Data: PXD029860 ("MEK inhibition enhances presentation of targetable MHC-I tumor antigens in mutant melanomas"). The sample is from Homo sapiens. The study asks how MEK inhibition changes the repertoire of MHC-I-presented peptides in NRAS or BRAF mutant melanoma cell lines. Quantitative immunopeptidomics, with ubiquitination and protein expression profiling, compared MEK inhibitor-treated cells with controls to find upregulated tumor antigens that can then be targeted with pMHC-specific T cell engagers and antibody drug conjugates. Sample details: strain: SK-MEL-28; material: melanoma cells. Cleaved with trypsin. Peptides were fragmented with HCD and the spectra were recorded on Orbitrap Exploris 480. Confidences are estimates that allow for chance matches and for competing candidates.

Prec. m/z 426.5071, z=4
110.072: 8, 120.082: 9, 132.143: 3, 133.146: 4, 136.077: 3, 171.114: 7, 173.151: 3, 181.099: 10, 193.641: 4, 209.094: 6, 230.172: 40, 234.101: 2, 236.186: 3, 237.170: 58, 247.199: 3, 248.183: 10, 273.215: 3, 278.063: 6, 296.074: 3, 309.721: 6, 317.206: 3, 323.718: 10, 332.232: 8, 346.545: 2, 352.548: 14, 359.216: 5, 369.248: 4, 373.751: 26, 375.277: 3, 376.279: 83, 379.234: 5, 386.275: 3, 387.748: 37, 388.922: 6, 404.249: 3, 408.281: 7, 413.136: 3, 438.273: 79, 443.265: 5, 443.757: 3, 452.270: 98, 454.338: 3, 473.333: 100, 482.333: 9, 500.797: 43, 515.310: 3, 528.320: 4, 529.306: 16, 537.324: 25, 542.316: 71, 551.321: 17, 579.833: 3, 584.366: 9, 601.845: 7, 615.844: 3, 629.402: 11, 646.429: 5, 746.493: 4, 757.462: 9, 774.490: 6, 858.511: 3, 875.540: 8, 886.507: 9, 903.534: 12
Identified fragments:
376.279	y1
473.333	y2
237.170	y2^2
386.275	b1
193.641	b1^2
646.429	b3
323.718	b3^2
774.490	b4
387.748	b4^2
903.534	b5
452.270	b5^2
500.797	b6^2
551.321	b7^2
615.844	b8^2
584.366	y3-H2O
482.333	b2-NH3
629.402	b3-NH3
757.462	b4-NH3
379.234	b4-NH3^2
886.507	b5-NH3
443.265	b5-H2O^2
443.757	b5-NH3^2
542.316	b7-H2O^2
746.493	a4
875.540	a5
120.082	F immonium
230.172	whole tag
Likeliest peptide: (tmt)-RIFQEPTEPK(tmt) - 99%
Modified residues: a TMT 6/10/11-plex tag on the N-terminus and a TMT 6/10/11-plex tag on K10; Calculated mass: 1701.9820 Da; Precursor mass error: +10.2 ppm; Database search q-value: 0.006; Protein: Ribonucleoside-diphosphate reductase subunit M2 (RRM2, P31350); Observed mass: 1701.999 Da